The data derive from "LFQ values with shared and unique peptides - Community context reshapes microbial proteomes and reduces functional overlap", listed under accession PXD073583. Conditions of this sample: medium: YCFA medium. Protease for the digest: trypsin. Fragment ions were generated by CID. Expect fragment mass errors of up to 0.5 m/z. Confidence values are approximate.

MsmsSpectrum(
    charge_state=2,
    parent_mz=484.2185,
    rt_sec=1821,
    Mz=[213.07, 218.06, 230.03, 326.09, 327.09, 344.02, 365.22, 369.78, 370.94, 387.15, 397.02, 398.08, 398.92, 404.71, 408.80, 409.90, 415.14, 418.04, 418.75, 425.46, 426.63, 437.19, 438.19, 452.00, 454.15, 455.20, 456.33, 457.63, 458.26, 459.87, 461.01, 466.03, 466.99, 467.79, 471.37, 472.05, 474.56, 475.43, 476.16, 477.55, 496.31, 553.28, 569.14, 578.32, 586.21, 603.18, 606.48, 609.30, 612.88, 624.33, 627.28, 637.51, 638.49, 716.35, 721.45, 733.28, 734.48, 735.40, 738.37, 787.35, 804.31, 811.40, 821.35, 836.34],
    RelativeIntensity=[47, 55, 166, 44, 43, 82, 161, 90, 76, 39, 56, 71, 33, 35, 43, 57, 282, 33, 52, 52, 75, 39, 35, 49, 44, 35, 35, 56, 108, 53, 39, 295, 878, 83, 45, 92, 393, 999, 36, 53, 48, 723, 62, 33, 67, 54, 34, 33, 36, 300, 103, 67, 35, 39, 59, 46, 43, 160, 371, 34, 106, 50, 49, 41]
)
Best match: DNNAGMFAK
Posterior probability: 0.99
Modified residues: none
Elemental formula: C40H62N12O14S
Calculated mass: 966.4229 Da
Cleavages seen: 7 of 8
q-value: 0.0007
Organism: Butyrivibrio fibrisolvens
Stretches of unproven order: D1-N2
Interpreted peaks:
ion	m/z
b2-NH3	213.07
y2	218.06
b2	230.03
b3-H2O	326.09
b3	344.02
y3	365.22
y7²⁺	369.78
a4	387.15
b4-NH3	398.08
b4	415.14
b5-H2O	454.15
b5	472.05
precursor-H2O²⁺	475.43
y4	496.31
y5	553.28
b6-NH3	586.21
b6	603.18
y6	624.33
b7-NH3	733.28
y7	738.37
b8-NH3	804.31
b8	821.35